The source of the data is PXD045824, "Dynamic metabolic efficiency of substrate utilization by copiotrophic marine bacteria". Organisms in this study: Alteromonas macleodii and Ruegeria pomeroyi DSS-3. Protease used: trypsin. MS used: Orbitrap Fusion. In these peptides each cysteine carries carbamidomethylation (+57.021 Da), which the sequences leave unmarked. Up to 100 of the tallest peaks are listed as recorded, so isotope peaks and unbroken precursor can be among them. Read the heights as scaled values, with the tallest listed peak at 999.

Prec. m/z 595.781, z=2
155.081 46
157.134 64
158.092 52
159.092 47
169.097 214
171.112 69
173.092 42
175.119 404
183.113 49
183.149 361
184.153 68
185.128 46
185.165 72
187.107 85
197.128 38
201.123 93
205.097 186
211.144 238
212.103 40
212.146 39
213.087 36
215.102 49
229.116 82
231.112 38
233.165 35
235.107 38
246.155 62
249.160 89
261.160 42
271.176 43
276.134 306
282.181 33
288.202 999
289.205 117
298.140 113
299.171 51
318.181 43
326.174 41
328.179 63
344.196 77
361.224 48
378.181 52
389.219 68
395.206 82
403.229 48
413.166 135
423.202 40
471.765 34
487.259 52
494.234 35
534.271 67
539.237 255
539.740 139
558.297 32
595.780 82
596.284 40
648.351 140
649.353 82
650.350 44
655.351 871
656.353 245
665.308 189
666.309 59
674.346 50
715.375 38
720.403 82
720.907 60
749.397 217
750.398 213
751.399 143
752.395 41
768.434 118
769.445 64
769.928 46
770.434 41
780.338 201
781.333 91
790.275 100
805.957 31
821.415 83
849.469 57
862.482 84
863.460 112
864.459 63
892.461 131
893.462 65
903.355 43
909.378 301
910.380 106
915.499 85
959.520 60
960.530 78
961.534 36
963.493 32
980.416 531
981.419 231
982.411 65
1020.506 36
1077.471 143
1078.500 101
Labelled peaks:
175.119  y1+
288.202  y2+
403.229  y3+
534.271  y4+
665.308  y5+
780.338  y6+
909.378  y7+
980.416  y8+
1077.471  y9+
539.237  y9++
211.144  b2+
282.181  b3+
903.355  b8+
158.092  y1-NH3+
271.176  y2-NH3+
183.149  a2+
595.780  precursor++
169.097  int PA
201.123  int DI-CO
229.116  int DI
298.140  int PAE
413.166  int PAED
184.153  a2+ isotope
212.146  b2+ isotope
289.205  y2+ isotope
539.740  y9++ isotope
596.284  precursor++ isotope
666.309  y5+ isotope
910.380  y7+ isotope
981.419  y8+ isotope
Proposed peptide: LPAEDMMDIR
Conf.: 99%
Mods: none | Intensity explained: 47% | Cleavages seen: 9 of 9 | Protein: Cobyric acid synthase (cobQ, Q5LU17) | Position in protein: 233-242 | Species: Ruegeria pomeroyi
Likely co-fragmented peptide: FGAFLPASGPAR, 2+, precursor 595.82. Ions: b2+ 205.097, y2+ 246.155, b3+ 276.134, b4+ 423.202, y5+ 487.259, y6+ 558.297, y7+ 655.351, y8+ 768.434, y9+ 915.499